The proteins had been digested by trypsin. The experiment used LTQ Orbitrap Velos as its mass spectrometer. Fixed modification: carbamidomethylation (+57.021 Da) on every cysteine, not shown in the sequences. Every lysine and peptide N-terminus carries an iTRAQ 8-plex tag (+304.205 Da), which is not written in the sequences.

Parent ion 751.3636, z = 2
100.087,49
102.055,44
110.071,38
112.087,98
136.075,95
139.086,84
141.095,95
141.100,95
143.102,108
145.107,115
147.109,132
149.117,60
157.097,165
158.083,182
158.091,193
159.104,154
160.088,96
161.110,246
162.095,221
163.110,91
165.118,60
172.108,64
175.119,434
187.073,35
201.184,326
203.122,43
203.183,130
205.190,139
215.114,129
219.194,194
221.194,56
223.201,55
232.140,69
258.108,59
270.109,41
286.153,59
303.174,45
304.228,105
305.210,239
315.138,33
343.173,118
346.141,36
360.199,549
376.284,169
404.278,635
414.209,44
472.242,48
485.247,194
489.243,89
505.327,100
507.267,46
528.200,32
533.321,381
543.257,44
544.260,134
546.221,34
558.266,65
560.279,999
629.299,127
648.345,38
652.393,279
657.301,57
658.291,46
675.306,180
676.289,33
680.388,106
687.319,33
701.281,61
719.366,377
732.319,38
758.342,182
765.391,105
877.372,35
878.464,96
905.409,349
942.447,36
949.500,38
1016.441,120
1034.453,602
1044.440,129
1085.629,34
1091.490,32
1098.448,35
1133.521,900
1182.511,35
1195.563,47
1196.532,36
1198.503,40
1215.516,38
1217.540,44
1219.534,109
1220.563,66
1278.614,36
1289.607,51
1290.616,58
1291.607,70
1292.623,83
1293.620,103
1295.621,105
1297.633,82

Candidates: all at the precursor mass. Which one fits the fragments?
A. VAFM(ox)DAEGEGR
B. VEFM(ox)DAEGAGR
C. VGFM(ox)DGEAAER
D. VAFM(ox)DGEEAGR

Result: B, VEFM(ox)DAEGAGR. Matched b and y fragment ions: 4 for A, 12 for B, 3 for C and 5 for D.

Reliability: 0.99
Fragment matches:
| m/z | ion |
|---|---|
| 102.055 | immonium E |
| 112.087 | immonium R-NH3 |
| 158.091 | y1-NH3 |
| 175.119 | y1 |
| 215.114 | y2-NH3 |
| 232.140 | y2 |
| 258.108 | internal AEG |
| 286.153 | y3-NH3 |
| 303.174 | y3 |
| 305.210 | whole tag |
| 343.173 | y4-NH3 |
| 360.199 | y4 |
| 376.284 | a1 |
| 404.278 | b1 |
| 489.243 | y5 |
| 505.327 | a2 |
| 533.321 | b2 |
| 543.257 | y6-NH3 |
| 560.279 | y6 |
| 652.393 | a3 |
| 657.301 | y7-H2O |
| 658.291 | y7-NH3 |
| 675.306 | y7 |
| 680.388 | b3 |
| 719.366 | parent-CH4SO++ |
| 758.342 | y8-CH4SO |
| 905.409 | y9-CH4SO |
| 942.447 | b5 |
| 1034.453 | y10-CH4SO |
| 1098.448 | y10 |